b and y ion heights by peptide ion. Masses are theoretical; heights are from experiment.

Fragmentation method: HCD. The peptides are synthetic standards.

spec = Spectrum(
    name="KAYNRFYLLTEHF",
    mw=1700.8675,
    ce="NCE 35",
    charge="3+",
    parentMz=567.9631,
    peak_list={166.086: (68, "y1"), 200.139: (7, "b2"), 303.145: (100, "y2"), 317.177: (3, "b5^2+"), 363.203: (3, "b3"), 390.711: (2, "b6^2+"), 432.188: (9, "y3"), 472.243: (8, "b7^2+"), 528.785: (14, "b8^2+"), 533.235: (15, "y4"), 585.327: (9, "b9^2+"), 613.322: (2, "y9^2+"), 633.347: (2, "b5"), 635.851: (7, "b10^2+"), 646.320: (11, "y5"), 670.343: (6, "y10^2+"), 700.372: (8, "b11^2+"), 751.875: (19, "y11^2+"), 759.404: (6, "y6"), 768.902: (2, "b12^2+"), 780.415: (1, "b6"), 787.394: (35, "y12^2+"), 922.467: (2, "y7"), 943.478: (2, "b7"), 1056.562: (3, "b8")}
)

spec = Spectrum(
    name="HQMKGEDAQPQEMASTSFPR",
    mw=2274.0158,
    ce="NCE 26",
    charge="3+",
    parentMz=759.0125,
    peak_list={175.119: (1, "y1"), 266.125: (7, "b2"), 272.172: (7, "y2"), 397.165: (2, "b3"), 413.679: (2, "b7^2+"), 419.240: (3, "y3"), 506.272: (4, "y4"), 513.227: (26, "b9^2+"), 561.753: (4, "b10^2+"), 577.269: (1, "y10^2+"), 607.320: (6, "y5"), 625.795: (100, "y11^2+"), 689.825: (1, "y12^2+"), 690.304: (22, "b12^2+"), 694.352: (17, "y6"), 711.324: (4, "b6"), 725.343: (2, "y13^2+"), 755.824: (10, "b13^2+"), 765.389: (22, "y7"), 791.343: (7, "b14^2+"), 826.351: (5, "b7"), 896.429: (19, "y8"), 1005.456: (5, "y18^2+"), 1025.472: (68, "y9"), 1069.486: (2, "y19^2+"), 1153.531: (4, "y10"), 1250.583: (29, "y11")}
)

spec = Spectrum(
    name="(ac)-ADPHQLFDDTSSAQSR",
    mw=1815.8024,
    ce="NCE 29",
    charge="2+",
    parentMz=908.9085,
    peak_list={175.119: (3, "y1"), 262.151: (4, "y2"), 326.135: (4, "b3"), 390.210: (2, "y3"), 461.247: (3, "y4"), 463.194: (14, "b4"), 548.279: (3, "y5"), 591.252: (19, "b5"), 635.311: (4, "y6"), 704.336: (13, "b6"), 736.358: (16, "y7"), 746.345: (23, "y13^2+"), 794.871: (100, "y14^2+"), 851.385: (17, "y8"), 852.385: (5, "y15^2+"), 966.432: (20, "b8"), 1113.481: (39, "y10"), 1226.565: (34, "y11"), 1354.623: (20, "y12"), 1491.682: (2, "y13")}
)